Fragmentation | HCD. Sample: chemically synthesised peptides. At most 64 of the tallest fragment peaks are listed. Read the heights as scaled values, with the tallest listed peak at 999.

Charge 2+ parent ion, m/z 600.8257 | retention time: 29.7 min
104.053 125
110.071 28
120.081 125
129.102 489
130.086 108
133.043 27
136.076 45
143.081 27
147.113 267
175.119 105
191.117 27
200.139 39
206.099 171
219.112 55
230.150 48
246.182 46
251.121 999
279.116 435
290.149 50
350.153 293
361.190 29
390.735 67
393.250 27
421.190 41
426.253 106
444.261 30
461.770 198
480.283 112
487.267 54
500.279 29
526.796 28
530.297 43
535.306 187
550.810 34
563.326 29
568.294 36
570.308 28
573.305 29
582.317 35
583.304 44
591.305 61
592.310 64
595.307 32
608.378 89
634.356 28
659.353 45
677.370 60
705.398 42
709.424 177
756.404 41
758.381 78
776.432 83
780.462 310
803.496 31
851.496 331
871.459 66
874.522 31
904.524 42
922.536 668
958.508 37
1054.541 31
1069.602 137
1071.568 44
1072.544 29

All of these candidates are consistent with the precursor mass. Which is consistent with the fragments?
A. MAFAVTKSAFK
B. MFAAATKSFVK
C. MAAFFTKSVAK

Answer: B

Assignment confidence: high
Annotated peaks: [(104.053, "imm(M)"), (120.081, "imm(F)"), (129.102, "y1-H2O"), (130.086, "y1-NH3"), (143.081, "internal AA"), (147.113, "y1"), (191.117, "internal FA-CO"), (219.112, "internal FA"), (230.150, "internal TK"), (246.182, "y2"), (251.121, "a2"), (279.116, "b2"), (290.149, "internal FAA"), (350.153, "b3"), (361.190, "b7++"), (390.735, "y7++"), (393.250, "y3"), (421.190, "b4"), (426.253, "y8++"), (461.770, "y9++"), (480.283, "y4"), (526.796, "y10-NH3++"), (535.306, "y10++"), (592.310, "precursor-NH3++"), (608.378, "y5"), (709.424, "y6"), (780.462, "y7"), (851.496, "y8"), (904.524, "y9-H2O"), (922.536, "y9"), (1054.541, "b10"), (1069.602, "y10")]